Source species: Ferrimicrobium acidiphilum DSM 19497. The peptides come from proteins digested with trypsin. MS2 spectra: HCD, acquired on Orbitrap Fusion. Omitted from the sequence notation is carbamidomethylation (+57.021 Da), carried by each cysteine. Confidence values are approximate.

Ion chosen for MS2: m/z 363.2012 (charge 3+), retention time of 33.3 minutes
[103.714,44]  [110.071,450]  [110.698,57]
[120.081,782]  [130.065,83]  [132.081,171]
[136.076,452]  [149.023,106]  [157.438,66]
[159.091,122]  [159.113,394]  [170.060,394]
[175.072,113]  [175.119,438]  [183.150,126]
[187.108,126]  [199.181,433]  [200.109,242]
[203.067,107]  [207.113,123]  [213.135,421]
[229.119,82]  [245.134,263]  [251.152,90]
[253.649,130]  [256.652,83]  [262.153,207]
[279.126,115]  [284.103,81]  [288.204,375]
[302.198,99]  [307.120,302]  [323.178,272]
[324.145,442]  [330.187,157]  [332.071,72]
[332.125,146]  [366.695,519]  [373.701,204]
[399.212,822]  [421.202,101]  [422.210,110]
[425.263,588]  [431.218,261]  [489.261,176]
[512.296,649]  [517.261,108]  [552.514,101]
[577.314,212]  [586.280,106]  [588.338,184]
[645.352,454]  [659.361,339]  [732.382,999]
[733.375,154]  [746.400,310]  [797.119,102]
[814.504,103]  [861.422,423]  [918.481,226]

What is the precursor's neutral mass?
Applying (m/z − 1.00728) × 3 yields 1086.582 Da.

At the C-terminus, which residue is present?
Arginine, symbol R.

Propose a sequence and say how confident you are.
LIDSFLHSR
Confidence: high
Also possible: none found

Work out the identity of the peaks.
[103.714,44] [?]  [110.071,450] [Imm-H]  [110.698,57] [?]
[120.081,782] [Imm-F]  [130.065,83] [?]  [132.081,171] [?]
[136.076,452] [?]  [149.023,106] [?]  [157.438,66] [?]
[159.091,122] [?]  [159.113,394] [?]  [170.060,394] [?]
[175.072,113] [?]  [175.119,438] [y1]  [183.150,126] [?]
[187.108,126] [?]  [199.181,433] [a2]  [200.109,242] [y3(2+)]
[203.067,107] [?]  [207.113,123] [?]  [213.135,421] [?]
[229.119,82] [?]  [245.134,263] [?]  [251.152,90] [?]
[253.649,130] [?]  [256.652,83] [y4(2+)]  [262.153,207] [y2]
[279.126,115] [?]  [284.103,81] [?]  [288.204,375] [?]
[302.198,99] [?]  [307.120,302] [?]  [323.178,272] [?]
[324.145,442] [?]  [330.187,157] [y5(2+)]  [332.071,72] [?]
[332.125,146] [?]  [366.695,519] [?]  [373.701,204] [y6(2+)]
[399.212,822] [y3]  [421.202,101] [?]  [422.210,110] [y7-H2O(2+)]
[425.263,588] [?]  [431.218,261] [y7(2+)]  [489.261,176] [?]
[512.296,649] [y4]  [517.261,108] [?]  [552.514,101] [?]
[577.314,212] [?]  [586.280,106] [?]  [588.338,184] [?]
[645.352,454] [?]  [659.361,339] [y5]  [732.382,999] [?]
[733.375,154] [?]  [746.400,310] [y6]  [797.119,102] [?]
[814.504,103] [?]  [861.422,423] [y7]  [918.481,226] [?]

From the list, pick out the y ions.
y1, y2, y3, y4, y5, y6 and y7.

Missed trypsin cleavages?
No missed cleavages.

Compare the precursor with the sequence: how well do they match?
The computed m/z is 363.2013; the error is therefore -0.4 ppm.